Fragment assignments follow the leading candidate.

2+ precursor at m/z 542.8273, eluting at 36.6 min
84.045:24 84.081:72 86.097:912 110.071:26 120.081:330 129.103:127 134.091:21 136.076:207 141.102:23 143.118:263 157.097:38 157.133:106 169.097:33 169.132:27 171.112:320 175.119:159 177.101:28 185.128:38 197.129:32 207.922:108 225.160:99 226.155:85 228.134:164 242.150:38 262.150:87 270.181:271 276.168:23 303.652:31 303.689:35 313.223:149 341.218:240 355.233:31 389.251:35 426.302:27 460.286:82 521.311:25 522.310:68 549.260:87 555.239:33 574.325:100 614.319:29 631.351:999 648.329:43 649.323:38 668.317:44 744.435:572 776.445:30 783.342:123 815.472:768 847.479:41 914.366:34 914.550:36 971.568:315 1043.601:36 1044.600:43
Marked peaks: {"86.097": "immonium L/I", "129.103": "internal GV-CO", "143.118": "a2", "157.097": "internal GV", "157.133": "internal AI-CO", "171.112": "b2", "175.119": "y1", "185.128": "internal AI", "228.134": "internal GVA", "242.150": "internal AIG", "270.181": "b3", "276.168": "y2", "313.223": "a4", "341.218": "b4", "389.251": "y3", "460.286": "y4", "574.325": "y5", "614.319": "y6-NH3", "631.351": "y6", "744.435": "y7", "815.472": "y8", "971.568": "y10"}
Leading candidate: IGVAIGNALTR
Match probability: 99%
PTMs: none
Monoisotopic mass: 1083.6400 Da
Bonds covered: 10 of 10
Neutral mass: 1083.640 Da

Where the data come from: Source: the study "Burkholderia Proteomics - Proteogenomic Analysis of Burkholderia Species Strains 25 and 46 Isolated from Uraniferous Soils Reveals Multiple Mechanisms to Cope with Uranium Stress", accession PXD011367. In terms of species, the sample is from Burkholderia sp. H5.7(2011). Sample details: strain: SRS-46; genome: SAMN08567954; material: cells; treatment: untreated (no uranium); dose: 0 µM uranium; time: 1 day; medium: 4 M medium with 0.04% yeast extract. Proteins were cut into peptides with trypsin. Data acquired on Q Exactive.